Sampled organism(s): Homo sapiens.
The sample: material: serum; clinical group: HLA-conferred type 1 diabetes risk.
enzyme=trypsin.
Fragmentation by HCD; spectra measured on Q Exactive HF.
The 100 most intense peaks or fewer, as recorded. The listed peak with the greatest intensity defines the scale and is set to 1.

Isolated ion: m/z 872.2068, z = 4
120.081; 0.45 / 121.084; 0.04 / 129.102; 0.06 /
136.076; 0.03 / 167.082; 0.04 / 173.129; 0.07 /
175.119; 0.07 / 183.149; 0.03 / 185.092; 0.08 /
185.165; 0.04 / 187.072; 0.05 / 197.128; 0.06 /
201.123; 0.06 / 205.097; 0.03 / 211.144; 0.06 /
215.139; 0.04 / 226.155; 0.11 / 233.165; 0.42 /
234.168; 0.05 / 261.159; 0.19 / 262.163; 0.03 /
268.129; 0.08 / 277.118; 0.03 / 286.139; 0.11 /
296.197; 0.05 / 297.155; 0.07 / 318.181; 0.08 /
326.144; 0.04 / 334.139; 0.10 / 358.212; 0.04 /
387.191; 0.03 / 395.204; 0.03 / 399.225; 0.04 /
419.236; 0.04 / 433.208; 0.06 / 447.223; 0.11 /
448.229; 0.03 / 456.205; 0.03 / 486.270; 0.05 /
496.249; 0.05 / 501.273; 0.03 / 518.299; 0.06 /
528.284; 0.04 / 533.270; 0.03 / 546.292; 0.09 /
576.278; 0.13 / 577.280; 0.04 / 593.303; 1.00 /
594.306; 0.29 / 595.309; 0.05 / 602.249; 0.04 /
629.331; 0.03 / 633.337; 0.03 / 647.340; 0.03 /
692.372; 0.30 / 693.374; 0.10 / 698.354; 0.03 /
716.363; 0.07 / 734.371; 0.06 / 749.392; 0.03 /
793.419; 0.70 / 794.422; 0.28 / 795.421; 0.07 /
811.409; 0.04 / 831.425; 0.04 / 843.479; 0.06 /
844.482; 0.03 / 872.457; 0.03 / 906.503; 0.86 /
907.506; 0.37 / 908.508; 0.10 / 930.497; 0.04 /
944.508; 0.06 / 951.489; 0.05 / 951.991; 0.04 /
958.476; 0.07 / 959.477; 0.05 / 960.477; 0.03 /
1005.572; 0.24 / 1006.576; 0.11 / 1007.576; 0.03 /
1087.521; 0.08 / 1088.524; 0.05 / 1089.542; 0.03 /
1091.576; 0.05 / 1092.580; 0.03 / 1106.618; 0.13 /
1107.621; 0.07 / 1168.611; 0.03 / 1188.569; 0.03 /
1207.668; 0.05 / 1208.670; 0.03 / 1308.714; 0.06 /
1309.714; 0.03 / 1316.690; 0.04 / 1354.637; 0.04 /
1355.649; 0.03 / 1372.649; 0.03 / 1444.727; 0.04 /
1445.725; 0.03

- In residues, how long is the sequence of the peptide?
  Number of residues: 31.

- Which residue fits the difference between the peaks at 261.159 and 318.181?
  Spacing 57.022 -> glycine (G), residue mass 57.021.

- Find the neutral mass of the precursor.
  Computed: 3484.798 Da. Method: (m/z − 1.00728) × 4.

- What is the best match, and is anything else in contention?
  LFGEVTSPLFPKPYPNNFETTTVITVPTGYR
Match confidence: 99%

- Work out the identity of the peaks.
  {"175.12": "y1", "395.20": "y3", "496.25": "y4", "593.30": "y5", "297.16": "y5^2", "692.37": "y6", "793.42": "y7", "906.50": "y8", "1005.57": "y9", "1106.62": "y10", "1207.67": "y11", "1308.71": "y12", "261.16": "b2", "318.18": "b3", "447.22": "b4", "546.29": "b5", "647.34": "b6", "734.37": "b7", "831.43": "b8", "944.51": "b9", "1091.58": "b10", "951.49": "b17^2", "1089.54": "b19^2", "576.28": "y5-NH3", "528.28": "b5-H2O", "629.33": "b6-H2O", "716.36": "b7-H2O", "233.17": "a2", "518.30": "a5", "167.08": "int(SP-H2O)", "173.13": "int(VT-CO)", "183.15": "int(PL-CO)", "185.09": "int(SP)", "187.07": "int(GE)", "197.13": "int(VP)", "201.12": "int(VT)", "205.10": "int(FG)", "211.14": "int(PL)", "215.14": "int(IT)", "226.16": "int(PK)", "268.13": "int(GEV-H2O)", "277.12": "int(FE)", "286.14": "int(GEV)", "326.14": "int(PNN)", "334.14": "int(FGE)", "358.21": "int(PLF)", "399.23": "int(TSPL)", "433.21": "int(FGEV)", "486.27": "int(PKPY)", "120.08": "immonium F", "136.08": "immonium Y", "121.08": "immonium F 13C", "234.17": "a2 13C", "262.16": "b2 13C", "448.23": "b4 13C", "577.28": "y5-NH3 13C", "594.31": "y5 13C", "595.31": "y5 13C2", "693.37": "y6 13C", "794.42": "y7 13C", "795.42": "y7 13C2", "907.51": "y8 13C", "908.51": "y8 13C2", "951.99": "b17^2 13C", "1006.58": "y9 13C", "1007.58": "y9 13C2", "1092.58": "b10 13C", "1107.62": "y10 13C", "1208.67": "y11 13C", "1309.71": "y12 13C"}

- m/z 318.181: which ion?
  m/z 318.181 is assigned as b3, that is, the first 3 residues (LFG), charge 1+.